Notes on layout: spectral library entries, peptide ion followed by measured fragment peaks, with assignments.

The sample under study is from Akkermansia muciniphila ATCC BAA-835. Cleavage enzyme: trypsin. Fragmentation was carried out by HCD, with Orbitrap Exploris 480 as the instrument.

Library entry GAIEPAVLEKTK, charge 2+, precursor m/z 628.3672
101.071 8 a2
110.071 12
120.066 3
129.102 18 y1-H2O
147.113 4 y1
169.097 4 internal PA
171.113 3 internal AV
197.129 5
214.155 4 a3
215.140 4 internal IE-CO
217.118 9
242.150 34 b3
243.132 12 internal IE
248.161 3 y2
258.110 5
268.165 4 internal PAV
274.103 4
284.197 8 internal AVL
299.172 5
301.224 7
327.168 6
328.151 3
343.198 7 a4
351.203 3
371.190 8 b4
376.256 6 y3
379.197 3
381.253 3 internal PAVL
384.261 4
412.256 19
443.274 25 y8++
465.748 4
498.790 18 y9-H2O++
505.298 7 y4
510.295 7 internal PAVLE
514.275 32
571.323 4
602.325 3
611.346 3
618.383 13 y5
618.821 4
619.291 4
621.973 3
622.305 7
622.637 6
638.389 7 internal PAVLEK
699.378 4
712.407 3
717.454 8 y6
720.356 3
739.435 5
788.491 9 y7
800.428 7
867.531 4 y8-H2O
871.459 4
872.938 3
885.541 100 y8
917.445 5
918.436 4
930.494 4
996.569 6 y9-H2O
1014.584 19 y9
1027.545 7
1127.683 3
Confidence: 99%

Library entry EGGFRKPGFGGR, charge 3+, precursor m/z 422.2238
102.055 18 a1
112.087 3 immonium R-NH3
115.087 3
116.071 3
120.081 19 immonium F
129.102 11
141.066 4
155.081 4 internal PG
158.092 2 y1-NH3
159.076 3 a2
169.061 11 b2-H2O
175.119 6 y1
177.102 5
187.108 2
198.087 2
216.639 2
235.107 3
245.151 2
268.177 3
272.135 3 y3-NH3
285.203 9 internal RK
289.161 21 y3
295.656 21 y6++
344.172 1
345.156 4
354.526 2
359.704 2 y7++
360.203 4 y10+++
363.706 3
373.533 2
377.703 3 b7-H2O++
379.208 14 y11+++
402.545 2
406.213 2 b8-H2O++
410.217 2
410.545 5
416.219 100 precursor-H2O+++
429.240 7 y8-NH3++
432.270 4 internal FRK
436.230 19 y4
437.754 8 y8++
465.751 11
476.224 2 y5-NH3
479.747 2 b9-H2O++
489.292 4 internal GFRK
493.251 46 y5
501.257 2
511.287 6 y9++
529.251 12 b5-H2O
531.282 4 y10-NH3++
539.798 19 y10++
545.281 2
545.775 3 b11++
546.276 12
559.795 8 y11-NH3++
564.291 2
567.271 2
568.309 43 y11++
573.281 2 y6-NH3
586.344 2
590.304 30 y6
657.346 22 b6-H2O
675.352 6 b6
718.395 3 y7
Confidence: 99%

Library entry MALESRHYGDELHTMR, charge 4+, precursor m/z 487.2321
102.055 20 immonium E
104.053 69 immonium M
110.071 40 immonium H
120.081 14
129.102 73
130.068 19
136.076 17 immonium Y
143.118 11
147.113 14
157.133 28 internal AL-CO
173.128 10
175.090 40 a2
175.119 26 y1
185.129 28 internal AL
186.124 11
203.085 20 b2
204.134 52
244.165 15
263.631 8 y4-H2O++
272.636 22 y4++
275.207 31
303.203 66
322.179 50
329.179 13 y5++
343.685 9
385.208 9
407.208 35 y3
479.723 15 y8++
481.260 13
501.233 18 y12+++
515.240 9
524.264 11
544.258 67
544.584 17
546.299 14
557.318 14
574.286 9
575.328 20
576.263 8
579.761 11
581.947 57 y14+++
599.620 9
600.315 8
605.625 62 y15+++
623.327 9
630.344 18
643.352 100
643.836 13
645.886 16
657.352 13 y5
669.412 13
676.372 9
700.379 10
704.372 89
742.446 8
751.354 22 y12++
786.390 12 y6
806.861 9 y13-H2O++
807.367 12 y13-NH3++
815.873 45 y13++
817.466 18
818.459 8
845.340 10
958.443 23 y8
Confidence: 99%